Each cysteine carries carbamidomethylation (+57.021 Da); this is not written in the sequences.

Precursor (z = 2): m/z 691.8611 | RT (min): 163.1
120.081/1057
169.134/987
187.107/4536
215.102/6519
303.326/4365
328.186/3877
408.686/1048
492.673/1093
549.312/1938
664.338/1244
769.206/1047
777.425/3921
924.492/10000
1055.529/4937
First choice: DVLMFIDNIFR
How sure: 99%
Chemical formula: C64H99N15O17S
Calculated mass: 1381.7064 Da
Backbone bonds with an ion: 6 of 10
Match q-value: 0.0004
Peak labels: F immonium (120.08); a2 (187.11); b2 (215.10); b3 (328.19); y4 (549.31); y5 (664.34); y6 (777.43); y7 (924.49); y8 (1055.53)

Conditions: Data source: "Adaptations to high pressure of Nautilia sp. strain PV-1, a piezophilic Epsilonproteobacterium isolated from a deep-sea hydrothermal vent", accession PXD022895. In terms of species, the sample is from Nautilia sp. PV-1. Sample conditions: strain: PV-1; material: cells; genome: NZ_CP026530. The protease used was trypsin. The experiment used Q Exactive HF as its mass spectrometer.